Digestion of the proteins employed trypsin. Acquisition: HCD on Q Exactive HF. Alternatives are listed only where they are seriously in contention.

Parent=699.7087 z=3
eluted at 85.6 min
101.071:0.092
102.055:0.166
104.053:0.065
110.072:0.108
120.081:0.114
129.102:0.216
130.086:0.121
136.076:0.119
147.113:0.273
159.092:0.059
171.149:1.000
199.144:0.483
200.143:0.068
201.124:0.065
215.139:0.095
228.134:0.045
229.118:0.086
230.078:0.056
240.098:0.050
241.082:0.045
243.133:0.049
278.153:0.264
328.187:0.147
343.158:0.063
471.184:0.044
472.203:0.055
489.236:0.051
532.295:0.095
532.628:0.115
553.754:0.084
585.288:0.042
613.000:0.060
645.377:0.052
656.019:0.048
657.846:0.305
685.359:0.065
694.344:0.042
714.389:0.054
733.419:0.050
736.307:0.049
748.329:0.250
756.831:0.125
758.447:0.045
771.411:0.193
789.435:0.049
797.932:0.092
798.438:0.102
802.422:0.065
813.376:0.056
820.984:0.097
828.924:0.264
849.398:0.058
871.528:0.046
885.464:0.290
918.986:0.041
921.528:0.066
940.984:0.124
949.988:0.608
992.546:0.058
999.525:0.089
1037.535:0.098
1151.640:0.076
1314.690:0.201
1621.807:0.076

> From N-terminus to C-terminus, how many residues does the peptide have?
The peptide is 19 residues long.

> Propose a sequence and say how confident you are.
  VVELDNIPVRLTPSGNDMK	99%

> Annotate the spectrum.
a2+ 171.149
y17++ 949.988
b2+ 199.144
y12++ 657.846
y16++ 885.464
y1+ 147.113
y2+ 278.153
y15++ 828.924
y7+ 748.329
y1-H2O+ 129.102
y12+ 1314.690
y14++ 771.411
immonium E 102.055
b3+ 328.187
y17-H2O++ 940.984
y1-NH3+ 130.086
int LT 215.139
y18++ 999.525
int VE 229.118
immonium M 104.053
int VE-CO 201.124
int DN 230.078
int ELDN 472.203
y13++ 714.389
int EL 243.133
int NI 228.134
int PSGND 471.184